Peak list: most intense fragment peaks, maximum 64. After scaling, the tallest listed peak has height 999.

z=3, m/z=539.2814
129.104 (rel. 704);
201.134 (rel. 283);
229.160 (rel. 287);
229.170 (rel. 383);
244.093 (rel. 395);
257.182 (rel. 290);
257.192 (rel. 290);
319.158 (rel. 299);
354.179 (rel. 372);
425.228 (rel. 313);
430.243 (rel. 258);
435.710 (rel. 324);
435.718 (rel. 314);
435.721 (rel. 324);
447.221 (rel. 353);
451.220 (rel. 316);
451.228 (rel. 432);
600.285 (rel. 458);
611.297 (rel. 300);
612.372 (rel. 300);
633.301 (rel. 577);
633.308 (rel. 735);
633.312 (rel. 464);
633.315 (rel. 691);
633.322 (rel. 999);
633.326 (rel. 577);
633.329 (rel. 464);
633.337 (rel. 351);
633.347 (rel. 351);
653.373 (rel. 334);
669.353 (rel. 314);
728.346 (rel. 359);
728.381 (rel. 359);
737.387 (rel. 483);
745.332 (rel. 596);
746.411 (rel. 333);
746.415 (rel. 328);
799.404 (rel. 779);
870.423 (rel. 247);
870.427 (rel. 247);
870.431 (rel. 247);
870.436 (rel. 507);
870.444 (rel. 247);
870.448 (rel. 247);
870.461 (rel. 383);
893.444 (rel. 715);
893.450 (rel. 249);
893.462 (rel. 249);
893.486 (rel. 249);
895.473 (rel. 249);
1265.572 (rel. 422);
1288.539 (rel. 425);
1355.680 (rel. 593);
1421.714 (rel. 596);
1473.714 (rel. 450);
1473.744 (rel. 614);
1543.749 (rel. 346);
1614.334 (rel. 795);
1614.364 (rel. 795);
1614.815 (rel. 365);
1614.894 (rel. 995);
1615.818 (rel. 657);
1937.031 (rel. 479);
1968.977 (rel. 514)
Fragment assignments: 319.158 (y3+), 435.718 (b9++), 447.221 (y4+), 600.285 (b6+), 633.322 (y6+), 728.381 (y7-H2O+), 737.387 (y14++), 746.411 (y7+), 799.404 (b8+), 870.431 (b9+), 1473.744 (y14+), 1615.818 (precursor+)
Best candidate: AAEEKAAQALSVQDKG
How sure: 0.90
Molecular formula: C67H114N20O26
Calculated monoisotopic mass: 1614.8213 Da
Precursor mass error: +0.7 ppm
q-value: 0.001
Measured neutral mass: 1614.822 Da

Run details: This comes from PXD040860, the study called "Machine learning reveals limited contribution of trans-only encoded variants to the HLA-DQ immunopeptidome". The material is from Homo sapiens. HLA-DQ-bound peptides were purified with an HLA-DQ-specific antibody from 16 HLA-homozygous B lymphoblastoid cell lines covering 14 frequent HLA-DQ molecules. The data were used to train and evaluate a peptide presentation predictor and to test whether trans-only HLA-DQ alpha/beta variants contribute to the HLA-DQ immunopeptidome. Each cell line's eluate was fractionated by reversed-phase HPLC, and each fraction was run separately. Sample details: run type: fraction series; strain: IHW09043; material: HLA-homozygous B lymphoblastoid cells; medium: RPMI with 15% fetal bovine serum and sodium pyruvate; extract: HLA-DQ-bound peptides (SPVL3 antibody affinity eluate); fraction: RP-HPLC fraction 17. Digestion protocol: none (no protease). Measured on TripleTOF 5600.